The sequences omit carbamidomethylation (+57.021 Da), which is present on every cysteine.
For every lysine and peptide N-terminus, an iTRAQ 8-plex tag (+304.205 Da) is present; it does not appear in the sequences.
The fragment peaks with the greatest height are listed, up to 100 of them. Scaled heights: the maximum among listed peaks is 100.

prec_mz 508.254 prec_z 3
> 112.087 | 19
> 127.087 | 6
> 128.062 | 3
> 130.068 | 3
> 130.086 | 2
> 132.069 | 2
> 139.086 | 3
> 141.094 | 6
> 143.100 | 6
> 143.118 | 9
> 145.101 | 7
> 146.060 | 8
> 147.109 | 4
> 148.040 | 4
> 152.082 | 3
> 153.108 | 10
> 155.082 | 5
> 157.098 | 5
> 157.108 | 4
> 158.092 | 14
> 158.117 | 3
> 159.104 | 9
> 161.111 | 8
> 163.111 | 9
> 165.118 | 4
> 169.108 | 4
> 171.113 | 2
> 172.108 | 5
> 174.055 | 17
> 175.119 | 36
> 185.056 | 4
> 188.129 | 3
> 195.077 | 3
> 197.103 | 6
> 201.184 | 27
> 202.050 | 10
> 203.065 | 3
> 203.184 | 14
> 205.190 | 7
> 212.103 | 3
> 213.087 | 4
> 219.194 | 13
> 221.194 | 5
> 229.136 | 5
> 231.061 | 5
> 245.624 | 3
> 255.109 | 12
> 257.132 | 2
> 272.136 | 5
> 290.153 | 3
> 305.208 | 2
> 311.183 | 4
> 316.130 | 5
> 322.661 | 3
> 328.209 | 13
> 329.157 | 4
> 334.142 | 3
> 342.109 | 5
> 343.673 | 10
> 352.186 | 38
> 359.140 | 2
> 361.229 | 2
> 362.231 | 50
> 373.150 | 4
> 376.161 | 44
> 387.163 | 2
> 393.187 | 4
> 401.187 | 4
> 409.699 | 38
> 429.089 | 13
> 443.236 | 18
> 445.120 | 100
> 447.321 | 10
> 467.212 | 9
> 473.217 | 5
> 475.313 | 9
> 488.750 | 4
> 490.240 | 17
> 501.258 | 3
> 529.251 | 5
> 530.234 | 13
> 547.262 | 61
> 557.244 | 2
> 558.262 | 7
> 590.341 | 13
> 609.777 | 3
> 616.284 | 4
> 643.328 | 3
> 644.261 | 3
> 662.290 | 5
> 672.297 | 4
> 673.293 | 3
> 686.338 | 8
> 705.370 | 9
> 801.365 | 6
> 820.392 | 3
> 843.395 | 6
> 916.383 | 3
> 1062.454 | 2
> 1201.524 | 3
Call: GLDDDRGPW[+31.9898]R (highly likely)
Modified residues: dioxidation on W9
Elemental formula: C57[13C]7H99N20[15N]O22
Calculated mass: 1521.7479 Da
Intensity explained: 51%
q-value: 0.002
Protein: Eukaryotic translation initiation factor 3 subunit A (Eif3a, Q1JU68)
Residues: 1092-1101
Residues whose order the peaks leave open: none
What each peak is: 175.119: y1 | 393.187: y2 | 490.240: y3 | 245.624: y3²⁺ | 547.262: y4 | 352.186: y5²⁺ | 409.699: y6²⁺ | 467.212: y7²⁺ | 362.231: b1 | 475.313: b2 | 590.341: b3 | 705.370: b4 | 820.392: b5 | 488.750: b6²⁺ | 157.108: y1-H2O | 158.092: y1-NH3 | 376.161: y2-NH3 | 473.217: y3-NH3 | 529.251: y4-H2O | 530.234: y4-NH3 | 686.338: y5-NH3 | 343.673: y5-NH3²⁺ | 801.365: y6-NH3 | 401.187: y6-NH3²⁺ | 916.383: y7-NH3 | 447.321: a2 | 127.087: internal GP-CO | 155.082: internal GP | 203.065: internal DD-CO | 231.061: internal DD | 272.136: internal DR | 311.183: internal RGP | 316.130: internal PW[+31.9898] | 329.157: internal DRG | 373.150: internal GPW[+31.9898] | 387.163: internal DDR | 112.087: immonium R-NH3 | 305.208: intact tag

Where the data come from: The sample was taken from Rattus rattus. Conditions of this sample: material: INS-1E insulinoma cells; strain: INS-1E. Enzymatic digestion was performed using trypsin. Acquired on LTQ Orbitrap Velos with HCD.